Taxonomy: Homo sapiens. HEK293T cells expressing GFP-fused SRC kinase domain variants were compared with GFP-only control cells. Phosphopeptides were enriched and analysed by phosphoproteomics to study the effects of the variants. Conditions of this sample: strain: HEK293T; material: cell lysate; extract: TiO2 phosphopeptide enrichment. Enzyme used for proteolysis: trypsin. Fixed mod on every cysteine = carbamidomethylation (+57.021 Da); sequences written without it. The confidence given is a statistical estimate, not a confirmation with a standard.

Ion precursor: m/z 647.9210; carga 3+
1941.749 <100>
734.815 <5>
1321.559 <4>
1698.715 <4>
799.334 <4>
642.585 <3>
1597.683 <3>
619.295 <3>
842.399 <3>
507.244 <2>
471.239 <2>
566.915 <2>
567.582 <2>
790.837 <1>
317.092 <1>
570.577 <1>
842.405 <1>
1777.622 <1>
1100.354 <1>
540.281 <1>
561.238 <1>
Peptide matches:
* Y[Phospho]TEFY[Phospho]HVPTHSDASK (0.95)
Modifications: phosphorylation on Y1 and phosphorylation on Y5
Chemical formula: C81H114N20O32P2
Precursor error: +1.5 ppm
Bonds covered: 7 of 14
Protein: PDZ and LIM domain protein 5 (PDLIM5, Q96HC4)
Taxon: Homo sapiens
Precursor neutral mass: 1940.741 Da
Order not shown by the fragments: Y5-H6, P8-H10, S11-K15
Peak assignments: 507.244 -> y_5+, 842.399 -> y_8+, 471.239 -> y_9++, 1321.559 -> y_11+, 734.815 -> y_12++, 1597.683 -> y_13+, 799.334 -> y_13++, 1698.715 -> y_14+, 566.915 -> y_14+++, 1100.354 -> b_7+, 790.837 -> y_13-NH3++, 1777.622 -> b_14-H2O+, 317.092 -> a_2+, 1941.749 -> p+